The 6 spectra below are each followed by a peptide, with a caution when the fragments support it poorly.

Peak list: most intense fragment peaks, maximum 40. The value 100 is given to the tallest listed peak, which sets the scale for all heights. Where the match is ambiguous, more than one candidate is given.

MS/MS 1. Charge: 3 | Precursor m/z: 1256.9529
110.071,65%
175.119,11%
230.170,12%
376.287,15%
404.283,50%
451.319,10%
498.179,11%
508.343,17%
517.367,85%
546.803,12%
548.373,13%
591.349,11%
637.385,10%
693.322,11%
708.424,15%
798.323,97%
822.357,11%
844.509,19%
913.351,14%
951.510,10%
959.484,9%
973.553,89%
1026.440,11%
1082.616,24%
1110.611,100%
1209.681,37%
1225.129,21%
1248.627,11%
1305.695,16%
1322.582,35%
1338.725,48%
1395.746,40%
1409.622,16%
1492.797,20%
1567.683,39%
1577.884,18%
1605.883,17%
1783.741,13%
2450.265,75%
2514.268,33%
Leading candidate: [+304.2071]-VIPTEEHVEGPLPSPVTNGTSPAQLN[+0.9840]GGSVC[+45.9877]SSR with an M+1 precursor (probable)
From protein: Na(+)/H(+) exchange regulatory cofactor NHE-RF (Nherf2, A0A0R4IZX2) | Precursor neutral mass: 3767.837 Da (M+1 peak)
Fragment ions: [(110.071, "immonium H"), (175.119, "y(1)"), (376.287, "a(1)"), (404.283, "b(1)"), (498.179, "y(4)"), (517.367, "b(2)"), (546.803, "b(7)-H2O^2"), (591.349, "internal PLPSPV"), (693.322, "internal PTEEHV"), (798.323, "y(8)"), (844.509, "b(5)"), (913.351, "y(9)"), (973.553, "b(6)"), (1026.440, "y(10)"), (1082.616, "a(7)"), (1110.611, "b(7)"), (1209.681, "b(8)"), (1322.582, "y(13)"), (1338.725, "b(9)"), (1395.746, "b(10)"), (1409.622, "y(14)"), (1492.797, "b(11)"), (1567.683, "y(16)"), (1577.884, "a(12)"), (1605.883, "b(12)")]

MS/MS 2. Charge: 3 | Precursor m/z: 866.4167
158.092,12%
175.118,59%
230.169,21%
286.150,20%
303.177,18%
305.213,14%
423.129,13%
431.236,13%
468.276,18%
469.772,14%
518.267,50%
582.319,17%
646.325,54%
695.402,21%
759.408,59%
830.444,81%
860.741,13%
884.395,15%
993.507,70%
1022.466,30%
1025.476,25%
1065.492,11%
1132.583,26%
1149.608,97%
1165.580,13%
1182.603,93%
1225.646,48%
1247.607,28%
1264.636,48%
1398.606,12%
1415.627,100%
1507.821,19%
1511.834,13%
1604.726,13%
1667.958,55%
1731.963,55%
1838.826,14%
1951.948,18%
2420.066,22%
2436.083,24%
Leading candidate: [+304.2071]-YNISREDC[+47.9847]DRYALQSQQR (possible)
Precursor neutral mass: 2596.228 Da
Fragment ions: [(158.092, "y(1)-NH3"), (175.118, "y(1)"), (286.150, "y(2)-NH3"), (303.177, "y(2)"), (305.213, "tag ion"), (423.129, "internal C[+47.9847]DR"), (431.236, "y(3)"), (468.276, "b(1)"), (469.772, "b(5)^2"), (518.267, "y(4)"), (582.319, "b(2)"), (646.325, "y(5)"), (695.402, "b(3)"), (759.408, "y(6)"), (830.444, "y(7)"), (860.741, "parent-NH3^3"), (884.395, "b(11)^2"), (993.507, "y(8)"), (1132.583, "y(9)-NH3"), (1149.608, "y(9)"), (1165.580, "b(7)-NH3"), (1182.603, "b(7)"), (1247.607, "y(10)-NH3"), (1264.636, "y(10)"), (1398.606, "y(11)-NH3"), (1415.627, "y(11)"), (1604.726, "b(10)"), (1838.826, "b(12)")]

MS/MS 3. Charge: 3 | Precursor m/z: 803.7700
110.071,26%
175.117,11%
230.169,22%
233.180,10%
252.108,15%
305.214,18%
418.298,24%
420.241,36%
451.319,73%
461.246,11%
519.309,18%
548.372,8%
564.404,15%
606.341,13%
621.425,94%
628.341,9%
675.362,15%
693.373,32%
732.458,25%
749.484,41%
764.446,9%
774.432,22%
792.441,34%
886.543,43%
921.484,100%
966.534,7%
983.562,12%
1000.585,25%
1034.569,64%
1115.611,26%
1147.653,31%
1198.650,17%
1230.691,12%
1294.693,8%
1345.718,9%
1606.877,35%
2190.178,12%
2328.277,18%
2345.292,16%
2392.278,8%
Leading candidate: [TMTpro]-DVSSVELLM[Oxidation]N[Deamidated]NHQGIK[TMTpro] (probable)
Intensity explained: 81% | From protein: Spectrin beta chain, non-erythrocytic 1 (Sptbn1, Q62261) | Precursor neutral mass: 2408.288 Da | Residues whose order the peaks leave open: none
Fragment ions: [(110.071, "immonium H"), (252.108, "internal NH"), (305.214, "tag ion"), (420.241, "b(1)"), (451.319, "y(1)"), (519.309, "b(2)"), (564.404, "y(2)"), (606.341, "b(3)"), (621.425, "y(3)"), (675.362, "b(4)-H2O"), (693.373, "b(4)"), (732.458, "y(4)-NH3"), (749.484, "y(4)"), (764.446, "a(5)"), (774.432, "b(5)-H2O"), (792.441, "b(5)"), (886.543, "y(5)"), (921.484, "b(6)"), (983.562, "y(6)-NH3"), (1000.585, "y(6)"), (1034.569, "b(7)"), (1115.611, "y(7)"), (1147.653, "b(8)"), (1198.650, "y(8)-CH4SO"), (1230.691, "b(9)-CH4SO"), (1294.693, "b(9)"), (1345.718, "b(10)-CH4SO")]

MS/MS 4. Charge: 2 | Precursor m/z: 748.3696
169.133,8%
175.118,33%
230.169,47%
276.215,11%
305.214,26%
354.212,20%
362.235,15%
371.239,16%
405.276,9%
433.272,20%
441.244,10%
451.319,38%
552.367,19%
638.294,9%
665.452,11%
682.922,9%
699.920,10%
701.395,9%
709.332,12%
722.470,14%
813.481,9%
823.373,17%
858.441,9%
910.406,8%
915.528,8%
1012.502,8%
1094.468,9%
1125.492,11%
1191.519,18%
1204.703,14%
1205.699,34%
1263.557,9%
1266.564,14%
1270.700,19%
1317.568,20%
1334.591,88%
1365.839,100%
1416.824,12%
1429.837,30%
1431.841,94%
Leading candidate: [+304.2071]-PSC[+45.9877]ANSQSPVR (probable)
From protein: von Willebrand factor (Vwf, Q8CIZ8) | Precursor neutral mass: 1494.725 Da
Fragment ions: [(175.118, "y(1)"), (305.214, "tag ion"), (354.212, "y(3)-NH3"), (371.239, "y(3)"), (441.244, "y(4)-NH3"), (638.294, "b(3)"), (709.332, "b(4)"), (823.373, "b(5)"), (858.441, "y(8)"), (910.406, "b(6)"), (1094.468, "y(10)"), (1125.492, "b(8)")]

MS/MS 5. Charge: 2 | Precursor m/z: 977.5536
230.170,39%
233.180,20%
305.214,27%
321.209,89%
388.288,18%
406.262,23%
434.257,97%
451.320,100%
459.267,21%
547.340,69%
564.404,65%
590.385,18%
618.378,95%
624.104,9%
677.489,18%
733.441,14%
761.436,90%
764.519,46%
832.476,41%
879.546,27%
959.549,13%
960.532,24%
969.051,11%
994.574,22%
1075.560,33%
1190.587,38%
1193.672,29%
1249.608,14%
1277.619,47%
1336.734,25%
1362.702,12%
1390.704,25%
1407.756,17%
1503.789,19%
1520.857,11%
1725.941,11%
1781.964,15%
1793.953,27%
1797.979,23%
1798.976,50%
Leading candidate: [TMTpro]-ELAE[Methyl]AQDDSILK[TMTpro] (probable)
Intensity explained: 74% | From protein: ATP synthase F(0) complex subunit e, mitochondrial (Atp5me, Q06185) | Precursor neutral mass: 1953.093 Da | Residues whose order the peaks leave open: none
Fragment ions: [(305.214, "tag ion"), (406.262, "a(1)"), (434.257, "b(1)"), (451.320, "y(1)"), (547.340, "b(2)"), (564.404, "y(2)"), (590.385, "a(3)"), (618.378, "b(3)"), (677.489, "y(3)"), (733.441, "a(4)"), (761.436, "b(4)"), (764.519, "y(4)"), (832.476, "b(5)"), (879.546, "y(5)"), (960.532, "b(6)"), (994.574, "y(6)"), (1075.560, "b(7)"), (1190.587, "b(8)"), (1193.672, "y(8)"), (1277.619, "b(9)"), (1336.734, "y(9)"), (1362.702, "a(10)"), (1390.704, "b(10)"), (1407.756, "y(10)"), (1503.789, "b(11)"), (1520.857, "y(11)")]

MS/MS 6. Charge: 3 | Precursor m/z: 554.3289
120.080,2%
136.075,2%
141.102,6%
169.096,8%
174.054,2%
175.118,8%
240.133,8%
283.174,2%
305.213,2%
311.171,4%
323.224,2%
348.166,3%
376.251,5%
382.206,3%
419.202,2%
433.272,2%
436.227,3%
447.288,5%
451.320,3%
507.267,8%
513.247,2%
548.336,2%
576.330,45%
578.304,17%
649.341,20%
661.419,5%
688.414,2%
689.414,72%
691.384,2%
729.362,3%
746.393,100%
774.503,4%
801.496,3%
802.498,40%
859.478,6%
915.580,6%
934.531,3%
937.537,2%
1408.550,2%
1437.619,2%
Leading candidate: [TMTpro]-AAELLLPAAAAW[Trp->Kynurenin]R (probable)
Intensity explained: 93% | From protein: Queuosine 5'-phosphate N-glycosylase/hydrolase (QNG1, G3X8U3) | Precursor neutral mass: 1659.965 Da | Residues whose order the peaks leave open: A11-W12
Fragment ions: [(141.102, "internal PA-CO"), (169.096, "internal PA"), (175.118, "y(1)"), (240.133, "internal PAA"), (305.213, "tag ion"), (311.171, "internal PAAA"), (348.166, "y(2)-NH3"), (376.251, "b(1)"), (382.206, "internal PAAAA"), (419.202, "y(3)-NH3"), (436.227, "y(3)"), (447.288, "b(2)"), (507.267, "y(4)"), (548.336, "a(3)"), (576.330, "b(3)"), (578.304, "y(5)"), (649.341, "y(6)"), (661.419, "a(4)"), (689.414, "b(4)"), (729.362, "y(7)-NH3"), (746.393, "y(7)"), (774.503, "a(5)"), (802.498, "b(5)"), (859.478, "y(8)"), (915.580, "b(6)")]

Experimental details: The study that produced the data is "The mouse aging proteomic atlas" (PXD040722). Species: Mus musculus. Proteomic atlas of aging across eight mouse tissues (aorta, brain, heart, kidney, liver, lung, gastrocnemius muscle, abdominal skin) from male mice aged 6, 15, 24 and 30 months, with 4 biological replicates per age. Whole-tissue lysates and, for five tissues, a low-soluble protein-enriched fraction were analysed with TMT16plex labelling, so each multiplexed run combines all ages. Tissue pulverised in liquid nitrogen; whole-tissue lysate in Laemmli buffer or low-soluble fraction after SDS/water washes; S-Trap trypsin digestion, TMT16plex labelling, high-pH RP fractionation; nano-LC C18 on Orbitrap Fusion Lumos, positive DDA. Digest: trypsin. Which instrument? Orbitrap Fusion Lumos.